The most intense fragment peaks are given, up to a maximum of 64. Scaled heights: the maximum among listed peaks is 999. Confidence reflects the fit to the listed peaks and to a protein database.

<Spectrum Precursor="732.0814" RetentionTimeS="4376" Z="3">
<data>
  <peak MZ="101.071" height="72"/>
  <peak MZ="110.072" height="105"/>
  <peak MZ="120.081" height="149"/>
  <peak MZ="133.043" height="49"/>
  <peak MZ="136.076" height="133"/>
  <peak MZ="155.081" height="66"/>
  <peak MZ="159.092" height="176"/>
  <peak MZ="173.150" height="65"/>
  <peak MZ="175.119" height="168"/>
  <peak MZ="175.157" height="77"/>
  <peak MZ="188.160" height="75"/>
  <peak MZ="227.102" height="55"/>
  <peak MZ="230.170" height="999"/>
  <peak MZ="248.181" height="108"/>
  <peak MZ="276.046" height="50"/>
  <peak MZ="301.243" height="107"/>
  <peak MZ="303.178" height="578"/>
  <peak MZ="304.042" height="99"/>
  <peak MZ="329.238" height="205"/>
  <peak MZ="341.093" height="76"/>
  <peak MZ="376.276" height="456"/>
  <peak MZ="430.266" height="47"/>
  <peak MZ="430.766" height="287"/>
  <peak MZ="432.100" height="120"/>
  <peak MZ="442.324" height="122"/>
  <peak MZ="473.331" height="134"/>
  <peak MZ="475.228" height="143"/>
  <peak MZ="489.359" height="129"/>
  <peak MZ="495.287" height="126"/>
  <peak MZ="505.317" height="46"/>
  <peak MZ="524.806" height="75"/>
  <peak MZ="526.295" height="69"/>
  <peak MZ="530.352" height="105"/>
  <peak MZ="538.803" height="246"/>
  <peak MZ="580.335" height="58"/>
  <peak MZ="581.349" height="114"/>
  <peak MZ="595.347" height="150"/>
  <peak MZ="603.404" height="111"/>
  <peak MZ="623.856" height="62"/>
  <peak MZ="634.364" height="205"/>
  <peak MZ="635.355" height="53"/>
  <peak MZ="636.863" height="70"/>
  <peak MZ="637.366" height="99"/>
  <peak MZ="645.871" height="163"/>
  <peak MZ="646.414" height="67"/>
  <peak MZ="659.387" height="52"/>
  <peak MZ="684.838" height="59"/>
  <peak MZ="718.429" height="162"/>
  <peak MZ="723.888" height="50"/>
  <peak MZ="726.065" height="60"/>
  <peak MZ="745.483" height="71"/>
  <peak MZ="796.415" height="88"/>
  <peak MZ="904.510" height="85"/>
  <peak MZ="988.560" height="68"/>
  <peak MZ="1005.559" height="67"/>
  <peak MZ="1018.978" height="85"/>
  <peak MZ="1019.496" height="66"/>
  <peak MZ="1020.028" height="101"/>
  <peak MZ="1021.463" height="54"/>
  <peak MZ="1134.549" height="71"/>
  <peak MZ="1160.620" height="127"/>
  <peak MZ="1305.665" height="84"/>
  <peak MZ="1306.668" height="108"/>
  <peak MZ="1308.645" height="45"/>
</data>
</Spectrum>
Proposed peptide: (tmt)-K(tmt)SADESLTWN(deam)NLK(tmt)
Confidence: firm, 98%
Alternatives: none
Modifications: a TMT 6/10/11-plex tag on the N-terminus, a TMT 6/10/11-plex tag on K1, deamidation on N10 and a TMT 6/10/11-plex tag on K13 | Chemical formula: C89[13C]12H163N20[15N]3O30 | Calculated monoisotopic mass: 2193.2250 Da | Mass error: -1.2 ppm | Intensity explained: 42% | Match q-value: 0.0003 | Protein: Serotransferrin (TF, A0ABI7XZV6) | Residues: 459-471
Ions assigned:
376.276 y1
489.359 y2
603.404 y3
718.429 y4
904.510 y5
1005.559 y6
430.766 b4++
495.287 b5++
538.803 b6++
595.347 b7++
645.871 b8++
796.415 b10++
636.863 b8-H2O++
159.092 imm. W
230.170 cleaved tag
637.366 b8-H2O++ iso1

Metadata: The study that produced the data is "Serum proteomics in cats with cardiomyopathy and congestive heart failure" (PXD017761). The sample material stems from Felis catus. Conditions of this sample: material: serum. Protein digestion was performed with trypsin. Measured on Q Exactive.